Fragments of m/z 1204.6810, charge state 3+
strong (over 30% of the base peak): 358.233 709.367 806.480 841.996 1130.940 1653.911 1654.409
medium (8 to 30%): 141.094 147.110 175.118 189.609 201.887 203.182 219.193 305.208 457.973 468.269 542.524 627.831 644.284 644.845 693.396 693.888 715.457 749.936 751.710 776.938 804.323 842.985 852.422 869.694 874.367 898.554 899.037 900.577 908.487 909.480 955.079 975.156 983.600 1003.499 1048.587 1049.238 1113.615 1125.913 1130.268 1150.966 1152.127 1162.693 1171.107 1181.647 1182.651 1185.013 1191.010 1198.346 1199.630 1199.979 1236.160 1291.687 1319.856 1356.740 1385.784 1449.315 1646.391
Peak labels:
m/z 175.118: y1
m/z 715.457: y6
m/z 358.233: y6 2+
m/z 644.845: y11 2+
m/z 709.367: y12 2+
m/z 908.487: y16 2+
m/z 1113.615: y20 2+
m/z 1291.687: y23 2+
m/z 1048.587: y25 3+
m/z 468.269: b1
m/z 900.577: b2
m/z 1385.784: b6
m/z 693.396: b6 2+
m/z 749.936: b7 2+
m/z 806.480: b8 2+
m/z 841.996: b9 2+
m/z 898.554: b10 2+
m/z 955.079: b11 2+
m/z 983.600: b12 2+
m/z 1198.346: parent-H2O 3+
Proposed peptides:
* (+304.21)-YK(+304.21)ELQDIIAILGIDELSEEDRLTVAR at M+1, 0.99
Molecular formula: C146[13C]14H268N40[15N]2O51
Calculated mass: 3610.0079 Da
Bonds covered: 14 of 25
Organism: Phaeodactylum tricornutum
Residues the ladder does not order: L4-D6, I13-D14, L16-D20, R21-A25

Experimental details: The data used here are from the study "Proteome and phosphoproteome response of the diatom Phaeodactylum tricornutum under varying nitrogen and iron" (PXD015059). This sample is of Phaeodactylum tricornutum origin. Experimental condition: material: cells. The proteins were cleaved with trypsin. Tandem mass spectra were obtained on LTQ Orbitrap Velos.